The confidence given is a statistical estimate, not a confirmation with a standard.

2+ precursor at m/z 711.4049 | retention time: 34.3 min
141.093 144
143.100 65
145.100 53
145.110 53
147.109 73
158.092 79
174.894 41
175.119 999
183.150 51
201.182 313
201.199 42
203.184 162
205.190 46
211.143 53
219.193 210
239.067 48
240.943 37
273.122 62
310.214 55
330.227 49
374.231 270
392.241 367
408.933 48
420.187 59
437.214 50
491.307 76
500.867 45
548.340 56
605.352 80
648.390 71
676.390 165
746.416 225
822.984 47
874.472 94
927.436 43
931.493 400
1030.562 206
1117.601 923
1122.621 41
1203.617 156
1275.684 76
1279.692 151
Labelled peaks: 175.12 y1; 931.49 y9; 392.24 b1; 746.42 y6; 1030.56 y10; 676.39 b5; 874.47 y8; 605.35 b4; 158.09 y1-NH3; 491.31 b2; 648.39 a5; 420.19 y3-NH3; 211.14 int. PI; 183.15 int. PI-CO; 437.21 y3
Proposed sequence: [iTRAQ8plex]-SVGGAPIVFDR
How sure: 99%
Explained intensity: 47%
Source protein: glutamate-1-semialdehyde 2,1-aminomutase (PCOR1329_LOCUS13405, A0ABN9QQ86)
Order not fixed by the main ion series: P6-V8, F9-D10

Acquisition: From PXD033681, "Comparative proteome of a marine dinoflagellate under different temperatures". The sample was prepared from Prorocentrum donghaiense. Sample details: material: cells; medium: K medium in filtered seawater (30 psu); itraq mix: 19, 22, 25 and 28 °C, two biological replicates each. The peptides result from digestion with trypsin. Fragmentation was carried out by HCD, with Q Exactive as the instrument.